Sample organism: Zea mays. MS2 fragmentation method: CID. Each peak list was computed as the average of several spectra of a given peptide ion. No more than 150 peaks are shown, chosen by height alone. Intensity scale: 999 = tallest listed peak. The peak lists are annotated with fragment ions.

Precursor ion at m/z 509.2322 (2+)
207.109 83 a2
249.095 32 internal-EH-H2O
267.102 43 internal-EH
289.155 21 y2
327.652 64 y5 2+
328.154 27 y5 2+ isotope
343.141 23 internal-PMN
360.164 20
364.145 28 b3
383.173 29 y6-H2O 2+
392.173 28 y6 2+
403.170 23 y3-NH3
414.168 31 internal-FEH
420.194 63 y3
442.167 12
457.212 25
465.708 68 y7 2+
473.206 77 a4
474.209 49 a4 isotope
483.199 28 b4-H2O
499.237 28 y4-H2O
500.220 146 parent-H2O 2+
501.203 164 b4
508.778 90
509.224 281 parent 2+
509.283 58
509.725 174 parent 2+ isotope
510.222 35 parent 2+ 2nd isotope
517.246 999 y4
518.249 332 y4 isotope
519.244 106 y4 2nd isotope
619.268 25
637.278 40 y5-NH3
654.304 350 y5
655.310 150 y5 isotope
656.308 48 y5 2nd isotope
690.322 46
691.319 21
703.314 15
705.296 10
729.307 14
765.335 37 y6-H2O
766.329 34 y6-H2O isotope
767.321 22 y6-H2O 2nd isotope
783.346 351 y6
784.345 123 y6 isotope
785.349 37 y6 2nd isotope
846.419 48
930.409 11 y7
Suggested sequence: SFEHPMNR
Match probability: 0.99
Modified residues: none
Chemical formula: C43H64N14O13S
Explained intensity: 92%
Order not fixed by the main ion series: N7-R8